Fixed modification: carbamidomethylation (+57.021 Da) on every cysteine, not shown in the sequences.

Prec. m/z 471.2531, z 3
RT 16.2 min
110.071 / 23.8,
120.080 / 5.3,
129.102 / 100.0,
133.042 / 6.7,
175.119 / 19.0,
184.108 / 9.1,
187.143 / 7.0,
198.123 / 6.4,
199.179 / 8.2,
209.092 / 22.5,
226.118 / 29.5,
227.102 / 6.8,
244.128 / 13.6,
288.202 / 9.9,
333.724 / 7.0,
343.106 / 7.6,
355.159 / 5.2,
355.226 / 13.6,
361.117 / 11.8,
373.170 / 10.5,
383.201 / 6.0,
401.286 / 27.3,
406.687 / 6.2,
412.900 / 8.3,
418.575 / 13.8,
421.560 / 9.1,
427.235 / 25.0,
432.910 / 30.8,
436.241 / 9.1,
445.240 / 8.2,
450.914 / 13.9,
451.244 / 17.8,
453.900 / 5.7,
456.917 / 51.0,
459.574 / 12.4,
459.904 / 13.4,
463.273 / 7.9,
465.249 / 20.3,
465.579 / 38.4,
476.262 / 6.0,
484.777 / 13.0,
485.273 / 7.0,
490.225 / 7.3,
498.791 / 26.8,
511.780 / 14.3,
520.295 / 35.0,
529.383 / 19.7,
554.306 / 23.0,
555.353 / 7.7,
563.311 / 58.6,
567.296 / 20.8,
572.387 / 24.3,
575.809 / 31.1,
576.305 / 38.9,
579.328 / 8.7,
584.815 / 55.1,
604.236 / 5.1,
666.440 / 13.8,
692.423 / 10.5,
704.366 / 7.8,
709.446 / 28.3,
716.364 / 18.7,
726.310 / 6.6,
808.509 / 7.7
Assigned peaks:
y1	175.119
y2	288.202
y3	401.286
y4	572.387
y5	709.446
y5(2+)	355.226
y6	808.509
y7(2+)	484.777
y8(2+)	520.295
y9(2+)	584.815
y10(3+)	432.910
b2	244.128
b3	373.170
b5	604.236
y5-17	692.423
y7-17(2+)	476.262
y8-17(2+)	511.780
y9-18(2+)	575.809
y9-17(2+)	576.305
b2-18	226.118
b2-17	227.102
b3-18	355.159
parent-18(3+)	465.249
parent-17(3+)	465.579
int. EAC-18	343.106
int. EAC	361.117
imm H	110.071
imm C(cam)	133.042
Sequence: DKEACVHK[Carbamyl]ILR
ID confidence: 0.90
PTMs: carbamylation on K8
Formula: C59H102N20O18S
Calculated mass: 1410.7402 Da
Error: -1.9 ppm
Matched intensity: 48%
Taxon: Homo sapiens
Neutral mass: 1410.737 Da
Order taken from the database: none

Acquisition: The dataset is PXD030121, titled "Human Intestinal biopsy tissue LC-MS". Origin (species): Homo sapiens. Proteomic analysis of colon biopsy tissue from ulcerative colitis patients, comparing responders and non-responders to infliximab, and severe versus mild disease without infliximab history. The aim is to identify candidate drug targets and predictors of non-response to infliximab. Sample conditions: material: colon biopsy tissue; clinical group: severe ulcerative colitis; treatment: none (no infliximab history). Proteins were proteolysed with trypsin. Precursors were fragmented using HCD; instrument: Orbitrap Exploris 480.